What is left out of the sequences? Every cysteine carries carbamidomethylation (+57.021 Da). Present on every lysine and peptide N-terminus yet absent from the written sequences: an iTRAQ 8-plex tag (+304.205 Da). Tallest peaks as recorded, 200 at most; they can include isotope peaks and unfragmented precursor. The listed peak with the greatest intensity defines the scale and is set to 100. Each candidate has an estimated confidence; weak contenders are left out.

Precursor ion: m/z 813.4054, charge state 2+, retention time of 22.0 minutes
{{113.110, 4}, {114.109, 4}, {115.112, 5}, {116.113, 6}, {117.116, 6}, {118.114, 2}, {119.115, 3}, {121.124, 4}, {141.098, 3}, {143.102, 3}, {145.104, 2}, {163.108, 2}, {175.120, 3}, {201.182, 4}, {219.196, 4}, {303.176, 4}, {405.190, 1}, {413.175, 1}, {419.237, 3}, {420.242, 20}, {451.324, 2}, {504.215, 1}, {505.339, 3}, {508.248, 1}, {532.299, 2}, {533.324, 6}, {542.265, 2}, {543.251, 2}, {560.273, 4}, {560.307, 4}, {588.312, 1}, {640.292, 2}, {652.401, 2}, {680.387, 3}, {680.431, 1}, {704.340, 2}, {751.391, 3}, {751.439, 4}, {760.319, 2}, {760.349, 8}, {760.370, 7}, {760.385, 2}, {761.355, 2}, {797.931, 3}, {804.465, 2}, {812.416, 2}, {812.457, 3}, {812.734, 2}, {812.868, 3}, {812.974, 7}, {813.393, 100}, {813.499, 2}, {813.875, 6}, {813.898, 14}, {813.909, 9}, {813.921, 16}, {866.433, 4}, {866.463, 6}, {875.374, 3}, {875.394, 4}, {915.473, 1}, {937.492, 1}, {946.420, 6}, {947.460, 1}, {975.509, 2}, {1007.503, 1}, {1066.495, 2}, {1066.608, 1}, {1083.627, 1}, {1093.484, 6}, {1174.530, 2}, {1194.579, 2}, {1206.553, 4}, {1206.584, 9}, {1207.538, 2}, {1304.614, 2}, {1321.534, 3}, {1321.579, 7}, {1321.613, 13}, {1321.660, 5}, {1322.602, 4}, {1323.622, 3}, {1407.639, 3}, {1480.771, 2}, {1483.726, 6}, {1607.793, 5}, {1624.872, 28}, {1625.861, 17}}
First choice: DLFADAEQEQR
Reliability: firm
Modified residues: only the fixed ones; Elemental formula: C62[13C]7H108N19[15N]O25; Share of listed intensity explained: 26%; Cleavages seen: 10 of 10; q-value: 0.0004; Observed mass: 1624.796 Da; Stretches of unproven order: none
Peak labels: 420.24 -> b1+; 1206.58 -> y10+; 760.35 -> y6+; 533.32 -> b2+; 866.46 -> b5+; 117.12 -> tag reporter; 946.42 -> y8+; 1093.48 -> y9+; 116.11 -> tag reporter; 115.11 -> tag reporter; 303.18 -> y2+; 114.11 -> tag reporter; 113.11 -> tag reporter; 875.39 -> y7+; 751.44 -> b4+; 560.27 -> y4+; 680.39 -> b3+; 119.12 -> tag reporter; 175.12 -> y1+; 1323.62 -> b9+; 1194.58 -> b8+; 118.11 -> tag reporter; 761.36 -> y6+ isotope; 543.25 -> y4-NH3+; 542.27 -> y4-H2O+; 652.40 -> a3+; 937.49 -> b6+

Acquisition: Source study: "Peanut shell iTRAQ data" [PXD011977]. Origin (species): Arachis hypogaea. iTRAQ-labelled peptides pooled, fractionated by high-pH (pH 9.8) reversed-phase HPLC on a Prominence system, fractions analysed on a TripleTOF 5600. Sample conditions: run type: fraction series; material: shell; extract: high-pH reversed-phase peptide fraction; itraq channels: mixed treatment conditions. Cleaved with trypsin. What were the spectra measured on? TripleTOF 5600.